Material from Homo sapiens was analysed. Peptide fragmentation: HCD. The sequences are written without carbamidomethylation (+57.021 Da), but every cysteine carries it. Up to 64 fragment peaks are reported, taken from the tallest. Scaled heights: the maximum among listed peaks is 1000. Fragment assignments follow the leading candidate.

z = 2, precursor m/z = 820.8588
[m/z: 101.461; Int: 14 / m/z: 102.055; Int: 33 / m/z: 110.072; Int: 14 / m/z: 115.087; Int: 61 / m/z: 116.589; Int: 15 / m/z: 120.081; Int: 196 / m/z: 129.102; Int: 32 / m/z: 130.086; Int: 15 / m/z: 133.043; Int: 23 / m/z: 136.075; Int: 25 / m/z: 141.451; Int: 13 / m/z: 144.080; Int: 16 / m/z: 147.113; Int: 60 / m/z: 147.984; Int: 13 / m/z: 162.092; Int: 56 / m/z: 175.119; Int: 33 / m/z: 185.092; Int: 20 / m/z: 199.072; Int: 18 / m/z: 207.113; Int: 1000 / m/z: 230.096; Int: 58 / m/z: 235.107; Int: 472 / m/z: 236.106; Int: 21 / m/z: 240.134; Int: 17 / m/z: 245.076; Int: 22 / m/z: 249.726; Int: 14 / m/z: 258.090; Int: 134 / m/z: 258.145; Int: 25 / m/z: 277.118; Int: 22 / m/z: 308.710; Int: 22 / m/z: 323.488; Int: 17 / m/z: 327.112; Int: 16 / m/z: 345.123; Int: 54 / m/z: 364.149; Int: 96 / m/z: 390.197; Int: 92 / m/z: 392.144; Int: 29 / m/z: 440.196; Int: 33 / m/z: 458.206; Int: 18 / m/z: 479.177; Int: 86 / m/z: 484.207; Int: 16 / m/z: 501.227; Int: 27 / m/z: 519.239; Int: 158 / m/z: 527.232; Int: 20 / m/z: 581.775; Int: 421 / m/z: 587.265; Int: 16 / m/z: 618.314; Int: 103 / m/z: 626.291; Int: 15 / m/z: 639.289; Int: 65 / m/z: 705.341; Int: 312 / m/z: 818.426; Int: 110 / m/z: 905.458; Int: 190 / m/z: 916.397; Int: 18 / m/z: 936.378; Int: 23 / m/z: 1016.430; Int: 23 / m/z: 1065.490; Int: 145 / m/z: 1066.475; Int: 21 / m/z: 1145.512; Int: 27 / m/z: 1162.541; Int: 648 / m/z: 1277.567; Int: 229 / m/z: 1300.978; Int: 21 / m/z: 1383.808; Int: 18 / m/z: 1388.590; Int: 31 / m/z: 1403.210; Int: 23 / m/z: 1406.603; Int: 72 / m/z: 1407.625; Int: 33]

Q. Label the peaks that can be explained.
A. y1 +K (147.113), y3 +NE (390.197), y4 +E (519.239), y5 +V (618.314), y6 +S (705.341), y7 +L (818.426), y8 +S (905.458), y9 +C (1065.490), y10 +P (1162.541), y10^2 (581.775), y11 +D (1277.567), y11^2 (639.289), y12 +E (1406.603), b2 +SF (235.107), b3 +E (364.149), b4 +D (479.177), b8 (936.378), y1-18 (129.102), y1-17 (130.086), y2-18 (258.145), y4-18 (501.227), y10-17 (1145.512), y12-18 (1388.590), a2 (207.113), PC-28 internal (230.096), ED internal (245.076), PC internal (258.090), FE internal (277.118), PCS-18 internal (327.112), PCS internal (345.123), FED internal (392.144), PCSL internal (458.206), E immonium (102.055), F immonium (120.081), C(cam) immonium (133.043)

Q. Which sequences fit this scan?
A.
- SFEDPCSLSVENEK - 99%

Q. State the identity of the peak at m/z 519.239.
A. m/z 519.239 = y4; the last 4 residues (ENEK), charge 1+.